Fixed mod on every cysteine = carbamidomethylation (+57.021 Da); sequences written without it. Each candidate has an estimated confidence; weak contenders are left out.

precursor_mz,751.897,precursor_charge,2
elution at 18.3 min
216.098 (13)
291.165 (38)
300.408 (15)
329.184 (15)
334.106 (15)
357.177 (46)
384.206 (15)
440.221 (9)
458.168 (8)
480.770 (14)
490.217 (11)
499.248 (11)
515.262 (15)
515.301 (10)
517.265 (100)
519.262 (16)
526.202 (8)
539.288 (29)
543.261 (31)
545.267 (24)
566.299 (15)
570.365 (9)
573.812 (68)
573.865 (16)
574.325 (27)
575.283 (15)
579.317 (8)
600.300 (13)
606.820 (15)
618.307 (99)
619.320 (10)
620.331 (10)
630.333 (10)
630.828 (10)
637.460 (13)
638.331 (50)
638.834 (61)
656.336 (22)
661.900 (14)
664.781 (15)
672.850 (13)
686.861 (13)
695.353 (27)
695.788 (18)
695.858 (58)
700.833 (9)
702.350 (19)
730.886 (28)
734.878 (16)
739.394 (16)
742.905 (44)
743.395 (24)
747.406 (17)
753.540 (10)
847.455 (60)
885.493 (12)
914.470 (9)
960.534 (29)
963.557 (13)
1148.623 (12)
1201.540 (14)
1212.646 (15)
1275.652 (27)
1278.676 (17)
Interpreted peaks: 291.165 y_3; 517.265 y_5; 618.307 y_6; 847.455 y_8; 960.534 y_9; 480.770 y_9++; 573.812 y_10++; 1275.652 y_11; 638.331 y_11++; 695.353 y_12++; 357.177 b_3; 543.261 b_4; 656.336 b_5; 885.493 b_7; 1212.646 b_10; 606.820 b_10++; 499.248 y_5-H2O; 600.300 y_6-H2O; 329.184 a_3; 515.262 a_4; 742.905 prec-H2O++; 743.395 prec-NH3++; 638.834 y_11++ M+1
Peptide call: INEWLTKTPEGSK 0.99
Mods: none; Monoisotopic mass: 1501.7777 Da; Cleavages seen: 8 of 12; Residues whose order the peaks leave open: T6-K7, P9-E10, G11-K13

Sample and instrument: The sample material stems from Ovis aries. Enzyme: trypsin. Spectrometer: timsTOF Pro.